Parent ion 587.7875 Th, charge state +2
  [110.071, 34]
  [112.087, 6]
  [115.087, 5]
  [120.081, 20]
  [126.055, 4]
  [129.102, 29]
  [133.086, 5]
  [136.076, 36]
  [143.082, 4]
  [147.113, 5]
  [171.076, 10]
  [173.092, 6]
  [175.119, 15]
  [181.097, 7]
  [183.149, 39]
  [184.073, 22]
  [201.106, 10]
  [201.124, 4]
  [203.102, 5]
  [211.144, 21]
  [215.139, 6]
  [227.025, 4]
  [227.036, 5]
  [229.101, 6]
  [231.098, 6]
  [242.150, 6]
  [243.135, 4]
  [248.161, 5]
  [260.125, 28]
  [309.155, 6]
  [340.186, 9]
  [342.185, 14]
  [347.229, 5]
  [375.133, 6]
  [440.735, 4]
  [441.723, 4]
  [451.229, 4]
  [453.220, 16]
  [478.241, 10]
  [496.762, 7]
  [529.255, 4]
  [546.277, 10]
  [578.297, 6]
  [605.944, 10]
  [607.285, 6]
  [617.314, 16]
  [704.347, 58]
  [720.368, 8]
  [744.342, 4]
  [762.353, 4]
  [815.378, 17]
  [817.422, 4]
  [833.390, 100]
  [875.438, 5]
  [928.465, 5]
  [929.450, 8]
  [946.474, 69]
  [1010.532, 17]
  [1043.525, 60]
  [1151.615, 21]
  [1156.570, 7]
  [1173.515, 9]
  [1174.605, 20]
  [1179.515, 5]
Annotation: 546.277 y4+, 617.314 y5+ +A, 704.347 y6+ +S, 833.390 y7+ +E, 946.474 y8+ +L, 1043.525 y9+ +P, 229.101 b2+ +MP, 342.185 b3+ +L, 529.255 y4-NH3+, 815.378 y7-H2O+, 928.465 y8-H2O+, 929.450 y8-NH3+, 453.220 b4-H2O+, 201.106 a2+, 183.149 int. PL-CO, 211.144 int. PL, 215.139 int. LE-CO, 243.135 int. LE, 340.186 int. PLE, 478.241 int. SAYR, 110.071 immonium H, 112.087 immonium R-NH3, 136.076 immonium Y
Sequences that fit:
  MPLESAYRHA, very high
Formula: C51H79N15O15S | Calculated monoisotopic mass: 1173.5601 Da | Precursor error: +0.3 ppm | Share of listed intensity explained: 61% | Backbone bonds with an ion: 6 of 9 | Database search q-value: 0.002 | Source protein: Cartilage-associated protein (CRTAP, O75718) | Organism: Homo sapiens

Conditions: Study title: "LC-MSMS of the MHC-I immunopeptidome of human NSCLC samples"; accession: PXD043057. The material is from Homo sapiens. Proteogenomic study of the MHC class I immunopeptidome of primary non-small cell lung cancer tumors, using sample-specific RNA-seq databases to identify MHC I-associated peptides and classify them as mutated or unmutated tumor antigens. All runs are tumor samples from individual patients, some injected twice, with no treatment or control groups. Experimental condition: material: lung tumor tissue; clinical group: non-small cell lung carcinoma; extract: MHC class I immunoprecipitation (W6/32), eluted peptides. No digest: the peptides were measured without adding a protease. Mass spectrometer: orbitrap.